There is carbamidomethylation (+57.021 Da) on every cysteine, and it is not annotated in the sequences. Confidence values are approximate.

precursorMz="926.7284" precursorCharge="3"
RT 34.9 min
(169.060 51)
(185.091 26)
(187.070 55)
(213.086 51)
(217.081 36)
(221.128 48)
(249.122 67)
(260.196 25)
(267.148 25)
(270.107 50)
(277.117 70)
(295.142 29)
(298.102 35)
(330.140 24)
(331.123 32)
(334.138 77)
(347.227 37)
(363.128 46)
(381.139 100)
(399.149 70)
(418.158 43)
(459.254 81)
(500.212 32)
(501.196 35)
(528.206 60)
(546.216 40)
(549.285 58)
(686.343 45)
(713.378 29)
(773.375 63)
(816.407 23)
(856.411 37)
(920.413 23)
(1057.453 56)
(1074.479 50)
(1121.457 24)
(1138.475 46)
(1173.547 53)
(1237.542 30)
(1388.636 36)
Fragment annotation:
334.138 → internal FEG
399.149 → b4-H2O+
773.375 → y7+
549.285 → y5+
187.070 → b2+
1173.547 → y10-CH4SO+
169.060 → b2-H2O+
1074.479 → y9-CH4SO+
1138.475 → y9+
686.343 → y6+
418.158 → internal SENS
546.216 → b5-H2O+
856.411 → y8-CH4SO+
347.227 → y3+
1388.636 → y12-CH4SO+
298.102 → b3-H2O+
331.123 → internal SEN
1237.542 → y10+
260.196 → y2+
330.140 → internal NSQ
1121.457 → y9-NH3+
920.413 → y8+
Proposed peptide: EGETFFEGVSENSQVW[+31.9898]M[+15.9949]SHSDSIK (toss-up)
Precursor neutral mass: 2777.163 Da

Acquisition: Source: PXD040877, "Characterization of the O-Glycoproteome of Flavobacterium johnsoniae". organism=Flavobacterium johnsoniae UW101. Experimental condition: strain: UW101; material: soluble fraction; extract: SDS-PAGE gel bands, trypsin digest. Peptides were generated by digestion with trypsin. Mass spectrometer used: Orbitrap Fusion Lumos.